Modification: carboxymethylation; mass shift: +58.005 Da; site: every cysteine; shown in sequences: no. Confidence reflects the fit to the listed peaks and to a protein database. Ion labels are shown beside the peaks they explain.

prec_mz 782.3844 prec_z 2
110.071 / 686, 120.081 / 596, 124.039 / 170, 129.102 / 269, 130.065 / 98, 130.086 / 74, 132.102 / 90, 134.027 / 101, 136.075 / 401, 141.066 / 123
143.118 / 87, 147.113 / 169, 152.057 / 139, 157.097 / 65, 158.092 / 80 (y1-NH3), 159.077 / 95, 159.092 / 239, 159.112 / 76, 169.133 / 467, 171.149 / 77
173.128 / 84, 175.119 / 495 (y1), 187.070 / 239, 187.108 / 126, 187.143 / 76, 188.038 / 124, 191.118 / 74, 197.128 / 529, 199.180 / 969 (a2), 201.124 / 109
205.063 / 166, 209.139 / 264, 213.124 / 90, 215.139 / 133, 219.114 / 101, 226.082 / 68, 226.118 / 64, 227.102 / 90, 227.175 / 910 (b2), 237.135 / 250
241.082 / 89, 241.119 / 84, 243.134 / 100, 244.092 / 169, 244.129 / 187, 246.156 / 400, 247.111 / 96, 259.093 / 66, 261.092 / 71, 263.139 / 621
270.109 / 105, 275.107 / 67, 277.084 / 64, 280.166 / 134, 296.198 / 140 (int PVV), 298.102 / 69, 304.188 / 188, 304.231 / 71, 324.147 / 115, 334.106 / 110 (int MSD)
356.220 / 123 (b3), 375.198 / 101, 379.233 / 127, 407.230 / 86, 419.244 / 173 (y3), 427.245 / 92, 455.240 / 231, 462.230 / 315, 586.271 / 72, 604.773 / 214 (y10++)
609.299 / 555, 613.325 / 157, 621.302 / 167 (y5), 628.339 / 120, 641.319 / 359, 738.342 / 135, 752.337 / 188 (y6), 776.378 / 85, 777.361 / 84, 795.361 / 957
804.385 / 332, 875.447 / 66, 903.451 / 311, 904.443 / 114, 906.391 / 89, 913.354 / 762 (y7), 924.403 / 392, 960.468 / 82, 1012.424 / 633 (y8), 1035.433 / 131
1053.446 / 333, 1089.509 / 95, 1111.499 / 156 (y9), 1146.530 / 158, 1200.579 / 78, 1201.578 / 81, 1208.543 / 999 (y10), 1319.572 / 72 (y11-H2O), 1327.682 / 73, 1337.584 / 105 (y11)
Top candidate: LLEPVVCMSDMLR
Estimated probability: 0.99
Mods: only the fixed ones | Elemental formula: C66H114N16O21S3 | Error: +2.3 ppm | Matched intensity: 29% | Bonds covered: 9 of 12 | Neutral mass: 1562.754 Da
Probable co-eluting peptide: AFVHWYVGEGM(ox)EEGEFSEAR, 3+, precursor 782.68. Ions: b2 219.114, y2 246.156, y3 375.198, b4 455.240, y4 462.230, y5 609.299, b5 641.319, y6 738.342, y7 795.361, b6 804.385, b7 903.451, y8 924.403, b8 960.468, y9 1053.446, b9 1089.509, b10 1146.530

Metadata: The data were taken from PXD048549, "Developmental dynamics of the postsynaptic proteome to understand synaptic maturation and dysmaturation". Species listed for the study: Callithrix jacchus and Mus musculus. Conditions of this sample: health: normal; time: adult; extract: postsynaptic density fraction. The digestion used trypsin. Recorded with HCD fragmentation (instrument: Q Exactive HF-X).